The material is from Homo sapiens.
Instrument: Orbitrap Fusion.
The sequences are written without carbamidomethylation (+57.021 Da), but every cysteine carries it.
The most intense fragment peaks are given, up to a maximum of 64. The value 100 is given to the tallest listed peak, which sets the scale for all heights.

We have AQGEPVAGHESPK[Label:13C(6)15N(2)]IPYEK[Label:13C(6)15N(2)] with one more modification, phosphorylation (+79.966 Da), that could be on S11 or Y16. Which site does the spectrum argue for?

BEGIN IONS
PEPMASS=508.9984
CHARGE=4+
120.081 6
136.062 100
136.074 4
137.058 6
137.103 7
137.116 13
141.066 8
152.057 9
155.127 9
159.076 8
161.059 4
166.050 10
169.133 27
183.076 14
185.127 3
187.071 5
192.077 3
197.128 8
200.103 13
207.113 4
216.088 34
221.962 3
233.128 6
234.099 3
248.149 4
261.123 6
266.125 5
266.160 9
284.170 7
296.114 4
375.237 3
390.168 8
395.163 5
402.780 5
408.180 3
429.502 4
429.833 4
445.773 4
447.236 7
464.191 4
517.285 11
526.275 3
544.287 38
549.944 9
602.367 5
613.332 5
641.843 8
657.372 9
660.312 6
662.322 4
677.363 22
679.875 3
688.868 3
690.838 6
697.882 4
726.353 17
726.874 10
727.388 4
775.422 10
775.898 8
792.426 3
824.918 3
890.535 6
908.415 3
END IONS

AQGEPVAGHES[Phospho]PK[Label:13C(6)15N(2)]IPYEK[Label:13C(6)15N(2)], modified at S11. When tested against y3 at 447.236, y4 at 544.287 and y5 at 657.372, the placement at S11 holds and the placement at Y16 does not.

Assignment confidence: 99%
Identified fragments:
Y immonium	136.074
y1-H2O	137.116
y1	155.127
b2-NH3	183.076
b2	200.103
AGH internal	266.125
y2-H2O	266.160
y2	284.170
PYE internal	390.168
AGHE internal	395.163
y7^2	445.773
y3	447.236
y4-H2O	526.275
y4	544.287
y14^3	549.944
y10-H3PO4^2	613.332
y11-H3PO4^2	641.843
y5	657.372
y10^2	662.322
y12-H3PO4^2	677.363
y11^2	690.838
y12^2	726.353
y14-H3PO4^2	775.422
y13^2	775.898
y7	890.535